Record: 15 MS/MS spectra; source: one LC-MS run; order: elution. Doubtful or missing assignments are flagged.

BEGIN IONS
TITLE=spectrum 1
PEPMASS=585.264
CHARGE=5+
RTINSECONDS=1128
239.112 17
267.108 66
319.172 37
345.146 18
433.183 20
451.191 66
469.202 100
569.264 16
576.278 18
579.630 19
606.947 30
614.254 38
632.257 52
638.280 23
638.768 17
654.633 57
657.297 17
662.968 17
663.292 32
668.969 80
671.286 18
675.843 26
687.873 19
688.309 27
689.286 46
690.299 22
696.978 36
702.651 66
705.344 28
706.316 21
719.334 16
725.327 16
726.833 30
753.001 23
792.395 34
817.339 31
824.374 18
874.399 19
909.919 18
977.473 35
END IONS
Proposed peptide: HETTYGQTGEATGHGHSGHGQSTQR(cit)GSR (prob. 0.35)
Matched peaks: {"469.202": "b4", "668.969": "y20^3+", "267.108": "b2", "702.651": "y21^3+", "451.191": "b4-H2O", "689.286": "b6", "614.254": "b5-H2O", "319.172": "y3", "977.473": "y9", "792.395": "y7", "817.339": "b7", "606.947": "y18^3+", "726.833": "y14^2+", "874.399": "y17^2+", "345.146": "b6^2+", "909.919": "y18^2+", "638.768": "b12^2+", "239.112": "a2"}

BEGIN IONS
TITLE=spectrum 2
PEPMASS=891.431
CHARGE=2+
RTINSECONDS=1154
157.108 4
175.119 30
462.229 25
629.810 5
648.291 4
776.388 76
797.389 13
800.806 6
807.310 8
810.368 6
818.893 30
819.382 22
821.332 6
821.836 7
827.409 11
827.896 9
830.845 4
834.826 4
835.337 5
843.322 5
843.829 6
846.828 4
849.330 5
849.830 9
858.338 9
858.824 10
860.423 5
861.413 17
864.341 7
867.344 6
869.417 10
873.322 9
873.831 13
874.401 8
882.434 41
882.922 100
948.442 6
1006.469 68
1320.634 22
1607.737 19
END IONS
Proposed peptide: GAP(ox)GPQGPRGDKGETGER (prob. 0.35)
Matched peaks: {"882.922": "p-NH3^2+", "776.388": "y7", "1006.469": "b11", "818.893": "y16-NH3^2+", "175.119": "y1", "462.229": "y4", "1320.634": "b14", "1607.737": "b17", "948.442": "y9", "629.810": "y12^2+", "648.291": "y6", "157.108": "y1-H2O"}

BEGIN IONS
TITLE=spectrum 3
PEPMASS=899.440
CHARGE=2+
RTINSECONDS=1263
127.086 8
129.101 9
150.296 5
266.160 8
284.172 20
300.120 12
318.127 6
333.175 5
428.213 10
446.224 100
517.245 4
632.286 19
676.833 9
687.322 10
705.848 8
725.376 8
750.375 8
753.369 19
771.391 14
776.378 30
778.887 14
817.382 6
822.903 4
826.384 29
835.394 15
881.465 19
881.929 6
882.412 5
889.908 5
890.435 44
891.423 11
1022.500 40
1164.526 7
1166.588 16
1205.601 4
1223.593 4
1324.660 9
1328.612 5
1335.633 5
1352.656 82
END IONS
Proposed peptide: no peptide assigned

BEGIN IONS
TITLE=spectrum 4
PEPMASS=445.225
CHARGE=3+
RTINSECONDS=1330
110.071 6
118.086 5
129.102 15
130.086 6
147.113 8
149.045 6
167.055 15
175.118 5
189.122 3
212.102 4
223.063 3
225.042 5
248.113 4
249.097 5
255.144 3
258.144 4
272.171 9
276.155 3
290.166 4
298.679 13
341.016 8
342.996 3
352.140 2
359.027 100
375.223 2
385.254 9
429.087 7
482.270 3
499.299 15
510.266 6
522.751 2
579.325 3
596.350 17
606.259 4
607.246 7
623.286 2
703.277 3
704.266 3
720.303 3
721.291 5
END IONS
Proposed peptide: QHKDDNPNLPR (prob. 0.99)
Protein match: Albumin (ALB, P02768)
Protein's organism: Homo sapiens
Matched peaks: {"596.350": "y5", "499.299": "y4", "298.679": "y5^2+", "272.171": "y2", "385.254": "y3", "607.246": "b5-NH3", "110.071": "immonium H", "249.097": "b2-NH3", "175.118": "y1", "721.291": "b6-NH3", "606.259": "b5-H2O", "248.113": "b2-H2O", "290.166": "y5-NH3^2+", "255.144": "y2-NH3", "579.325": "y5-NH3", "720.303": "b6-H2O", "482.270": "y4-NH3", "522.751": "b9-H2O^2+"}

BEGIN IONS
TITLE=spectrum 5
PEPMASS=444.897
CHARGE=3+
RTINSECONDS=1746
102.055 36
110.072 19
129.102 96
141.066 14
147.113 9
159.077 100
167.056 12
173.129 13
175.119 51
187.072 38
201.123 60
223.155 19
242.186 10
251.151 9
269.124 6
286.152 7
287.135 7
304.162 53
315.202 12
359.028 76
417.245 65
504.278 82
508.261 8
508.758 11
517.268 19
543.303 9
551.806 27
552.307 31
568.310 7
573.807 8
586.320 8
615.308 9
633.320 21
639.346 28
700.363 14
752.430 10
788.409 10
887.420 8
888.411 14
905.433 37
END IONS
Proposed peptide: DALKGTNESLER (prob. 0.99)
Protein match: Vimentin (VIM, P08670)
Protein's organism: Homo sapiens
Matched peaks: {"159.077": "a2", "504.278": "y4", "417.245": "y3", "201.123": "SL internal", "304.162": "y2", "175.119": "y1", "187.072": "b2", "905.433": "y8", "102.055": "immonium E", "633.320": "y5", "517.268": "y9^2+", "888.411": "y8-NH3", "700.363": "b7", "173.129": "SL-CO internal", "508.758": "y9-NH3^2+", "242.186": "LK internal", "615.308": "y5-H2O", "573.807": "y10^2+", "586.320": "b6", "887.420": "y8-H2O", "508.261": "y9-H2O^2+", "568.310": "b6-H2O", "287.135": "y2-NH3", "286.152": "y2-H2O"}

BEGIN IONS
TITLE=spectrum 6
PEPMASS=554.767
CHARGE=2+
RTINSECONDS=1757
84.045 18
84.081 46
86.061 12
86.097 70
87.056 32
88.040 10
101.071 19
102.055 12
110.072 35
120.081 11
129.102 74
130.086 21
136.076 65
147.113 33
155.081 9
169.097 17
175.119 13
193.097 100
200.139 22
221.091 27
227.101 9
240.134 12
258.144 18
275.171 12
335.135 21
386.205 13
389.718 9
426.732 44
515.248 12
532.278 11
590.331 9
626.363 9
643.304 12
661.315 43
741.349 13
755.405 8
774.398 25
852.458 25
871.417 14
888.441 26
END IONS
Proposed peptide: GYNIEQEQK (prob. 0.99)
Protein match: Actin-related protein 2 (ACTR2, P61160)
Protein's organism: Homo sapiens
Matched peaks: {"193.097": "a2", "129.102": "y1-H2O", "86.097": "immonium L/I", "136.076": "immonium Y", "84.081": "immonium K-NH3", "661.315": "y5", "147.113": "y1", "87.056": "immonium N", "221.091": "b2", "888.441": "y7", "774.398": "y6", "335.135": "b3", "130.086": "y1-NH3", "101.071": "immonium Q", "258.144": "y2-NH3", "84.045": "immonium E-H2O", "871.417": "y7-NH3", "386.205": "y3-H2O", "515.248": "y4-NH3", "102.055": "immonium E", "275.171": "y2", "643.304": "y5-H2O"}

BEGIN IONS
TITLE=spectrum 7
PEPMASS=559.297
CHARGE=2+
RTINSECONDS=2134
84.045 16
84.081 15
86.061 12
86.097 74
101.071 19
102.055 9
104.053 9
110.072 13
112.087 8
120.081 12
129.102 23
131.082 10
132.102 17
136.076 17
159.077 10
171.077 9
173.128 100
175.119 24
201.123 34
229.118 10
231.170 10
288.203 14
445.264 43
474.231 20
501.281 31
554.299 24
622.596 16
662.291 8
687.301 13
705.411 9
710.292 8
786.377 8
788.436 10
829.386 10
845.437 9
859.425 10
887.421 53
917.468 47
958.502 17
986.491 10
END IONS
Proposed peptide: TVETRDGQVI (prob. 0.70)
Matched peaks: {"173.128": "a2", "86.097": "immonium L/I", "887.421": "b8", "917.468": "y8", "201.123": "b2", "101.071": "immonium Q", "958.502": "a9", "132.102": "y1", "84.045": "immonium E-H2O", "231.170": "y2", "859.425": "a8", "986.491": "b9", "229.118": "VE internal", "102.055": "immonium E", "112.087": "immonium R-NH3"}

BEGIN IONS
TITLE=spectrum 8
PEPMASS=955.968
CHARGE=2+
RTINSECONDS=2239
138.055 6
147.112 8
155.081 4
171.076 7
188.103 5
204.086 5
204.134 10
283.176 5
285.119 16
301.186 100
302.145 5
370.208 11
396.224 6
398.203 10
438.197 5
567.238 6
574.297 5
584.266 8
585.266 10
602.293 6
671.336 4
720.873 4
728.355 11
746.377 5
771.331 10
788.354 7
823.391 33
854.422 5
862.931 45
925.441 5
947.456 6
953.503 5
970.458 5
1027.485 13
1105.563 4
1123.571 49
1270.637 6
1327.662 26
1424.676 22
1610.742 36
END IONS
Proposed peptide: GEP(ox)GNIGFP(ox)GPKGPTGDPGK (prob. 0.70)
Matched peaks: {"301.186": "y3", "1123.571": "y12", "862.931": "y18^2+", "1610.742": "b17", "1327.662": "y14", "285.119": "P(ox)GN internal", "728.355": "y8", "204.134": "y2", "398.203": "y4-H2O", "771.331": "b8-NH3", "147.112": "y1", "584.266": "b6", "171.076": "P(ox)G internal", "788.354": "b8", "396.224": "P(ox)GPK internal", "602.293": "P(ox)GNIGF internal", "567.238": "b6-NH3", "1270.637": "y13", "947.456": "p-NH3^2+", "283.176": "y3-H2O", "953.503": "y10", "854.422": "y18-NH3^2+", "155.081": "GP internal", "671.336": "y7", "1105.563": "y12-H2O", "720.873": "y15^2+"}

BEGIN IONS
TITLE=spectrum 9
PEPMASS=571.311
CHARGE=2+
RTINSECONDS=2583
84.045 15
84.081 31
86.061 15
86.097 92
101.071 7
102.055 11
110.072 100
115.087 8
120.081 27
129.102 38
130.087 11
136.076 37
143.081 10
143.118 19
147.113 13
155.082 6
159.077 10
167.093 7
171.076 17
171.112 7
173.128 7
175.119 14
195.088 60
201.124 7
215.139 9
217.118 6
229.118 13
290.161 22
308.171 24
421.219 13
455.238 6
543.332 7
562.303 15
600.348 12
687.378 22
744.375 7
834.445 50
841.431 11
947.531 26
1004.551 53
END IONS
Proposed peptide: HGIFSGPAISR (prob. 0.99)
Matched peaks: {"110.072": "immonium H", "86.097": "immonium L/I", "195.088": "b2", "1004.551": "y10", "834.445": "y8", "120.081": "immonium F", "947.531": "y9", "308.171": "b3", "290.161": "b3-H2O", "687.378": "y7", "143.118": "GI-CO internal", "562.303": "p-H2O^2+", "175.119": "y1", "600.348": "y6", "167.093": "a2", "173.128": "IS-CO internal", "171.112": "GI internal", "201.124": "IS internal", "455.238": "b4", "155.082": "GP internal"}

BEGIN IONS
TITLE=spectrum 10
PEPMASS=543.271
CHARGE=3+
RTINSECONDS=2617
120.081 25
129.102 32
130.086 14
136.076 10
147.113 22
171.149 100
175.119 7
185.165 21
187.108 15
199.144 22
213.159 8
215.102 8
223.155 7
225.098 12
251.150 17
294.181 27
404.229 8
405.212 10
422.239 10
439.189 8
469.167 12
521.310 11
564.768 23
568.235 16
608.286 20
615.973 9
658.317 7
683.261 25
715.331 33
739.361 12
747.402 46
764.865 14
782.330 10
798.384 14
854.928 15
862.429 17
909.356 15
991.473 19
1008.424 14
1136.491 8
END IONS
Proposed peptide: VVDVSHEDPEVQFK (prob. 0.99)
Protein match: Immunoglobulin heavy constant gamma 3 (IGHG3, P01860)
Protein's organism: Homo sapiens
Matched peaks: {"171.149": "a2", "747.402": "y6", "715.331": "y12^2+", "129.102": "y1-H2O", "294.181": "y2", "120.081": "immonium F", "564.768": "y9^2+", "147.113": "y1", "199.144": "b2", "608.286": "y10^2+", "991.473": "y8", "862.429": "y7", "187.108": "VS internal", "764.865": "y13^2+", "130.086": "y1-NH3", "225.098": "SH internal", "469.167": "SHED internal", "521.310": "y4", "422.239": "y3", "405.212": "y3-NH3", "404.229": "y3-H2O", "215.102": "VD internal"}

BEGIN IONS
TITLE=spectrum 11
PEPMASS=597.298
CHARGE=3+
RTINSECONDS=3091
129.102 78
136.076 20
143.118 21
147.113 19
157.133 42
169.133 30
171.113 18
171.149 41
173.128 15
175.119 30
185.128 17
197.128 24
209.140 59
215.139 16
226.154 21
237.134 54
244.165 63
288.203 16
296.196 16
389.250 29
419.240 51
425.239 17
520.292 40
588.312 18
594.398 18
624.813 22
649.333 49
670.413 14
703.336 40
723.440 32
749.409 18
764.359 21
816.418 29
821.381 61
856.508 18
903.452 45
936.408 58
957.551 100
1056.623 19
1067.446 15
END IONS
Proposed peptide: VAKPVVEMDGDEMTRI (prob. 0.99)
Protein match: Isocitrate dehydrogenase [NADP], mitochondrial (IDH2, P48735)
Protein's organism: Homo sapiens
Matched peaks: {"821.381": "y7", "936.408": "y8", "649.333": "y5", "520.292": "y4", "723.440": "b7", "389.250": "y3", "143.118": "a2", "764.359": "y6", "171.113": "b2", "594.398": "b6", "425.239": "PVVE internal", "288.203": "y2", "296.196": "PVV internal", "1067.446": "y9"}

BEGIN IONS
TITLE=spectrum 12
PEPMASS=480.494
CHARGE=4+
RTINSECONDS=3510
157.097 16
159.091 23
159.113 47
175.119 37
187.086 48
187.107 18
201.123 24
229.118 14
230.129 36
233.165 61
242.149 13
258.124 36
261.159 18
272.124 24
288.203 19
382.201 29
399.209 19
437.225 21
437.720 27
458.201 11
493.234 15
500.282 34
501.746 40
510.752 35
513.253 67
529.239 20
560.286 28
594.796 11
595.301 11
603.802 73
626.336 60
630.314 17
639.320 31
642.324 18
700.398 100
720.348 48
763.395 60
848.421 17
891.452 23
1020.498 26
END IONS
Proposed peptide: AWGVDLASVEQHINSHR (prob. 0.99)
Protein match: Desmoplakin (DSP, P15924)
Protein's organism: Homo sapiens
Matched peaks: {"603.802": "y10^2+", "513.253": "y4", "626.336": "y5", "763.395": "y6", "159.113": "SV-CO internal", "501.746": "y8-H2O^2+", "175.119": "y1", "258.124": "b2", "230.129": "a2", "510.752": "y8^2+", "639.320": "y11^2+", "382.201": "y6^2+", "560.286": "y9^2+", "437.720": "y7-NH3^2+", "1020.498": "y8", "201.123": "DL-CO internal", "272.124": "GVD internal", "159.091": "immonium W", "891.452": "y7", "437.225": "y7-H2O^2+", "529.239": "b5", "399.209": "y3", "642.324": "b6", "187.107": "SV internal", "630.314": "y11-H2O^2+", "157.097": "GV internal", "229.118": "DL internal", "595.301": "y10-H2O^2+ iso1", "594.796": "y10-H2O^2+", "458.201": "WGVD internal"}

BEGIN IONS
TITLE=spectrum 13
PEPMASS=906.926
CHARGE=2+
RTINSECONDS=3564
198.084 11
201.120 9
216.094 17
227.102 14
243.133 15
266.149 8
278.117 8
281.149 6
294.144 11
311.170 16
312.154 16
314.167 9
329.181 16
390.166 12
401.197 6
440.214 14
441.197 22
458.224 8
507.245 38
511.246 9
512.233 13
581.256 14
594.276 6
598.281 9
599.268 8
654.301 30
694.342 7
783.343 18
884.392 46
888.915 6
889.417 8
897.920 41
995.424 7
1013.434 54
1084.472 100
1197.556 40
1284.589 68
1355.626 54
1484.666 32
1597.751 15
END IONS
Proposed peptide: QSLEASLAETEGRYC(cam)V (prob. 0.99)
Protein match: Keratin, type I cytoskeletal 10 (KRT10, P13645)
Protein's organism: Homo sapiens
Matched peaks: {"1084.472": "y9", "1284.589": "y11", "1355.626": "y12", "1013.434": "y8", "884.392": "y7", "897.920": "p-H2O^2+", "1197.556": "y10", "1484.666": "y13", "654.301": "y5", "441.197": "b4-NH3", "783.343": "y6", "311.170": "b3-H2O", "312.154": "b3-NH3", "329.181": "b3", "1597.751": "y14", "243.133": "LE internal", "440.214": "b4-H2O", "512.233": "b5-NH3", "598.281": "b6-H2O", "511.246": "b5-H2O", "458.224": "b4", "599.268": "b6-NH3", "278.117": "y2", "995.424": "y8-H2O"}

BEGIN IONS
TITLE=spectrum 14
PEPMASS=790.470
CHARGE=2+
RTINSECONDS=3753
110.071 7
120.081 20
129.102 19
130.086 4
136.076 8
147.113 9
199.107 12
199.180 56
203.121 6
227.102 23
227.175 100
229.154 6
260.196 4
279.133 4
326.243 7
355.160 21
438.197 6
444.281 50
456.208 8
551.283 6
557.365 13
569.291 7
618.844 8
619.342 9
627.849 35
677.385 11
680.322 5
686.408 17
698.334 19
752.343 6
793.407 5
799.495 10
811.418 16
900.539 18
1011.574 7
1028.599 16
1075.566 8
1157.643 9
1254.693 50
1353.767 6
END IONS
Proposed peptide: IIVPEQTIEIPSIK (prob. 0.99)
Protein match: Apolipoprotein B-100 (APOB, P04114)
Protein's organism: Homo sapiens
Matched peaks: {"227.175": "b2", "199.180": "a2", "444.281": "y4", "1254.693": "y11", "627.849": "y11^2+", "227.102": "PE internal", "355.160": "PEQ internal", "129.102": "y1-H2O", "698.334": "PEQTIE internal", "900.539": "y8", "686.408": "y6", "1028.599": "y9", "557.365": "y5", "199.107": "PE-CO internal", "677.385": "y12^2+", "799.495": "y7", "147.113": "y1", "1157.643": "y10", "619.342": "y11-NH3^2+", "618.844": "y11-H2O^2+", "456.208": "PEQT internal", "569.291": "PEQTI internal", "326.243": "b3", "1011.574": "y9-NH3", "1353.767": "y12", "260.196": "y2", "130.086": "y1-NH3"}

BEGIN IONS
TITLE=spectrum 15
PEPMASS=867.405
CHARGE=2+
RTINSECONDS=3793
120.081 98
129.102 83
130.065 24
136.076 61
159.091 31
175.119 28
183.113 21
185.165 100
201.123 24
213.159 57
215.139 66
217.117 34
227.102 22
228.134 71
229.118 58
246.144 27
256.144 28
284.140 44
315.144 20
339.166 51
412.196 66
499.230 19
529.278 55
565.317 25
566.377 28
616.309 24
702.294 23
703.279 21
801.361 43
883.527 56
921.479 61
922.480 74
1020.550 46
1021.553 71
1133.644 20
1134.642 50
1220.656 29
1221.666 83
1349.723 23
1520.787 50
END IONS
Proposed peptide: IVEGSDAEIGM(ox)SPWQV (prob. 0.90)
Protein match: Prothrombin (F2, P00734)
Protein's organism: Homo sapiens
Matched peaks: {"185.165": "a2", "228.134": "y2-H2O", "412.196": "PWQ internal", "229.118": "y2-NH3", "213.159": "b2", "529.278": "y4", "801.361": "b8", "159.091": "immonium W", "246.144": "y2", "616.309": "y5", "499.230": "SPWQ internal"}

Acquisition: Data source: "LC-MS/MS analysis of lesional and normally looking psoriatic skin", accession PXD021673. Species sampled: Homo sapiens. Experimental condition: material: healthy skin; clinical group: healthy volunteer. enzyme=trypsin. Acquisition: HCD on Q Exactive.